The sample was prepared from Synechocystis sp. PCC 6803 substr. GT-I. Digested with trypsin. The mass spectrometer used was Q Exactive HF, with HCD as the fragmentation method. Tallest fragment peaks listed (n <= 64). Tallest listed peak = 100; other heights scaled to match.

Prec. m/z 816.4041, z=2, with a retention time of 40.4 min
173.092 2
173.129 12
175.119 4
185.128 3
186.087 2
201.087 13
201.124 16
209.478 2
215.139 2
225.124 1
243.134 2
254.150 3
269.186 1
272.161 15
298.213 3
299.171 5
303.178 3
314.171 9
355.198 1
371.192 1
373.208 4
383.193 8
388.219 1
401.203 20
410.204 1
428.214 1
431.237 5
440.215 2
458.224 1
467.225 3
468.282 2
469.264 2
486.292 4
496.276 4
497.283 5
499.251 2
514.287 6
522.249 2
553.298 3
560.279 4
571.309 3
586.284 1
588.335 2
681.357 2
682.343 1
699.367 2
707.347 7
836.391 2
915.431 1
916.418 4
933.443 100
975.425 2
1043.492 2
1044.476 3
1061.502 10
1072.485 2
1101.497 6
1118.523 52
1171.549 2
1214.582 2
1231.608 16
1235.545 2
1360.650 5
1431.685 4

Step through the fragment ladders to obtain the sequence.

Precursor: m/z 816.4041; charge: 2+; neutral mass: 1630.794 Da.

y series (read from the C-terminus; start 19.018, water plus a proton):
y1 175.119: +156.101 = R
y2 303.178: +128.059 = Q
y3 431.237: +128.059 = Q
y4 560.279: +129.042 = E
y5 707.347: +147.068 = F
y6 836.391: +129.044 = E
y7 933.443: +97.052 = P
y8 1061.502: +128.059 = Q
y9 1118.523: +57.021 = G
y10 1231.608: +113.085 = L/I
y11 1360.650: +129.042 = E
y12 1431.685: +71.035 = A
From the last y ion to the whole peptide (MH+): 200.12 = a gap that may be L/I + S, or T + V (this step gives no order)

The b ladder begins at 1.007 (a proton) and is read from the N-terminus:
b2 201.124: +200.117 = a gap that may be L/I + S, or T + V (this step gives no order)
b3 272.161: +71.037 = A
b4 401.203: +129.042 = E
b5 514.287: +113.084 = L/I
b6 571.309: +57.022 = G
b7 699.367: +128.058 = Q

Putting the steps together: (200.117 Da)AELGQPEFEQQR. This is not a full sequence. L is written for L/I.

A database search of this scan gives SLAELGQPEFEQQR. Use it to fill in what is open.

200.117 = SL (calculated 200.116)
Its calculated mass is 1630.795 Da, and the precursor gives 1630.794.

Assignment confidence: near certain
Peak assignments:
933.443 y(7)
1118.523 y(9)
401.203 b(4)
1231.608 y(10)
201.124 b(2)
272.161 b(3)
201.087 int AE
173.129 a(2)
1061.502 y(8)
314.171 int LAE
383.193 b(4)-18
707.347 y(5)
1101.497 y(9)-17
514.287 b(5)
431.237 y(3)
1360.650 y(11)
299.171 int LGQ
560.279 y(4)
496.276 b(5)-18
175.119 y(1)
373.208 a(4)
486.292 a(5)
1431.685 y(12)
916.418 y(7)-17
1044.476 y(8)-17
553.298 b(6)-18
467.225 y(7)^2
254.150 b(3)-18
185.128 int LA
303.178 y(2)
571.309 b(6)
836.391 y(6)
699.367 b(7)
186.087 int GQ
243.134 int EL
681.357 b(7)-18
522.249 y(8)-18^2
1043.492 y(8)-18
215.139 int EL-28
1214.582 y(10)-17
173.092 int AE-28
428.214 int ELGQ
371.192 int AELG
682.343 b(7)-17
915.431 y(7)-18
225.124 int EL-18
458.224 y(7)-18^2